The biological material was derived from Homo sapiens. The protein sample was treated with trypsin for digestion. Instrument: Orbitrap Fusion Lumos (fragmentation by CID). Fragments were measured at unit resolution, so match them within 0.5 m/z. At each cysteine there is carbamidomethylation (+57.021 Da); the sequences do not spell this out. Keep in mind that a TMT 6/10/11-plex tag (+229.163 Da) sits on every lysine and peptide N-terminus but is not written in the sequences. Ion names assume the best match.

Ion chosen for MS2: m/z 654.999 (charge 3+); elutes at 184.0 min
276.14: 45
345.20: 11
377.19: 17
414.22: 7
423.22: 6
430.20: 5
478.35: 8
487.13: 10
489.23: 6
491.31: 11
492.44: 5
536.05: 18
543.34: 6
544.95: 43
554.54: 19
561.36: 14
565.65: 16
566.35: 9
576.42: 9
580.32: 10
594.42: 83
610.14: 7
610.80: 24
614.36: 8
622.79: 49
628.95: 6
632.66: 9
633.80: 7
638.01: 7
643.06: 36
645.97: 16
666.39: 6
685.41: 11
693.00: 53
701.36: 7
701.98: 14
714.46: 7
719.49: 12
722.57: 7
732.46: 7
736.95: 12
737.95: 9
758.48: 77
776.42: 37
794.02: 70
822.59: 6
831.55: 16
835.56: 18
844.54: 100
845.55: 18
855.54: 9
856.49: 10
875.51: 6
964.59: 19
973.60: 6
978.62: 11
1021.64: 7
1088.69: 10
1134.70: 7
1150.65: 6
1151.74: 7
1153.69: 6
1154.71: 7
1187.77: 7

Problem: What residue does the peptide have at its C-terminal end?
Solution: C, that is, cysteine.

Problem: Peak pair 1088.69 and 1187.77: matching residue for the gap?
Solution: The difference is 99.08, which corresponds to valine (V), residue mass 99.07.

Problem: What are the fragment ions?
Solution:
y2 +PC	276.14
y3 +T	377.19
y5 +LA	561.36
y7 +SA	719.49
y8 +G	776.42
y9 +V	875.51
b4	732.46
b6 +LQ	973.60
b7 +D	1088.69
b7^2	544.95
b8 +V	1187.77
b8^2	594.42
b9^2 +G	622.79
b10^2 +S	666.39
b11^2 +A	701.98
b12^2 +L	758.48
b13^2 +A	794.02
b14^2 +T	844.54
y4-H2O	430.20
y5-H2O	543.34
y7-H2O	701.36
b4-H2O	714.46
b11-H2O^2	693.00
b14-H2O^2	835.56

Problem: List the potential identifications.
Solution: IQCTLQDVGSALATPC [high]